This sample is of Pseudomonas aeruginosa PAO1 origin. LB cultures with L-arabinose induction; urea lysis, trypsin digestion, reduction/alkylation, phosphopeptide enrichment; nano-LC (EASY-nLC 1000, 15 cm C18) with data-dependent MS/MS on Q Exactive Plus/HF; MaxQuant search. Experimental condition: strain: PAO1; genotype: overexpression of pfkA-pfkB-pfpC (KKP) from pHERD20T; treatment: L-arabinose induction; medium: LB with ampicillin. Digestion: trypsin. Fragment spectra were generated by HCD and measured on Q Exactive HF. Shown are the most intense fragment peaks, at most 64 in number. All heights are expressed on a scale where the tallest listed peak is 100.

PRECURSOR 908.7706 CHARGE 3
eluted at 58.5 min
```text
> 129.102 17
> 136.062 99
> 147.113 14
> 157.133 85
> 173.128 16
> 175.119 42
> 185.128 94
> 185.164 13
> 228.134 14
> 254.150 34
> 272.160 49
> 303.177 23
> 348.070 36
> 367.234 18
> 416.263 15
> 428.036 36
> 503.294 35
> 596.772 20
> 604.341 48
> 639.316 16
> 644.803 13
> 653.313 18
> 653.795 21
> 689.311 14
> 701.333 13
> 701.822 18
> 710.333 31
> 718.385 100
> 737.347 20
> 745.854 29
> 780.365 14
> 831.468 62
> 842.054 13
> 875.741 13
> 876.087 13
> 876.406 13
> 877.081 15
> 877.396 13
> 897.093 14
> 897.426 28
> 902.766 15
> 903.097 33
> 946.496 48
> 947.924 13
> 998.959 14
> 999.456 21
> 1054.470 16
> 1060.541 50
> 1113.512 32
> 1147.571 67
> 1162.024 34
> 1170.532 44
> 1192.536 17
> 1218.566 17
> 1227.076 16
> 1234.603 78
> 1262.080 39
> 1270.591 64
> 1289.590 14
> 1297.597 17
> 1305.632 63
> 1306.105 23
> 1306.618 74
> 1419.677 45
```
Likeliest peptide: NIASLNT[Phospho]QRNLNASSNDLNTSLQR
Probability correct: 50%
Other contenders: NIAS[Phospho]LNTQRNLNASSNDLNTSLQR (prob. 45%)
Too few site-determining ions to place the modification firmly.
From protein: B-type flagellin (fliC, P72151)
Observed mass: 2723.290 Da
Peak labels, assuming the first: 718.385 [y6], 185.128 [int. IA], 157.133 [int. IA-CO], 1234.603 [y11], 1147.571 [y10], 1305.632 [b11], 831.468 [y7], 1060.541 [y9], 272.160 [int. IAS], 604.341 [y5], 946.496 [y8], 1419.677 [b12], 175.119 [y1], 503.294 [y4], 254.150 [int. IAS-H2O], 903.097 [precursor-NH3 3+], 1113.512 [y19 2+], 710.333 [b12 2+], 745.854 [b13 2+], 303.177 [y2], 596.772 [b10 2+], 737.347 [b13-NH3 2+], 653.313 [b11 2+], 701.822 [b12-NH3 2+], 1192.536 [b10], 902.766 [precursor-H2O 3+], 416.263 [y3], 228.134 [b2], 780.365 [b14-H2O 2+], 701.333 [b12-H2O 2+], 644.803 [b11-NH3 2+]